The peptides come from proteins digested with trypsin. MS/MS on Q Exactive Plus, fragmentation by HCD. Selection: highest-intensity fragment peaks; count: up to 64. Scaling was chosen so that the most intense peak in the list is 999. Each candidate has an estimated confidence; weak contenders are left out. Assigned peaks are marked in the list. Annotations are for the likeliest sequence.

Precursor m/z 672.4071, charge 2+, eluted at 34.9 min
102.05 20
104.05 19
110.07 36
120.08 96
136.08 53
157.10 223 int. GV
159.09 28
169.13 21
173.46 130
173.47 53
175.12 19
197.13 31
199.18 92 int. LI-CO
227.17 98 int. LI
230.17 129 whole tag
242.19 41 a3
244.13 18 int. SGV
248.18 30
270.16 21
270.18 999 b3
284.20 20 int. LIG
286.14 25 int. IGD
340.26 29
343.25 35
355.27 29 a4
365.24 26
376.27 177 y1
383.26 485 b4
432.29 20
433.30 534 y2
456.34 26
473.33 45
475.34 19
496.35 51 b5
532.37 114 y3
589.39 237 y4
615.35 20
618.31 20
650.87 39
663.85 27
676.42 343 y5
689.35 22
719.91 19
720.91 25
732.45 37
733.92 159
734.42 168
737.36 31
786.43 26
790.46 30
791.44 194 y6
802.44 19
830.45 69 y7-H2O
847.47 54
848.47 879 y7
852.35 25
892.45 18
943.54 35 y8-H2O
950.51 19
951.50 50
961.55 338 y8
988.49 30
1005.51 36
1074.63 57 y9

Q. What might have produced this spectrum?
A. AVVLIGDSGVGK(+229.16), 0.99

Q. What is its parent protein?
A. Putative GTP-binding protein (CTHT_0004810, G0RXZ2, Chaetomium thermophilum), residues 23 to 34.

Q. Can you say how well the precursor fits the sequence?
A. The theoretical value, m/z 672.4084, yields a relative error of -2.0 ppm.

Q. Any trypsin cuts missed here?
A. Missed cleavages: none.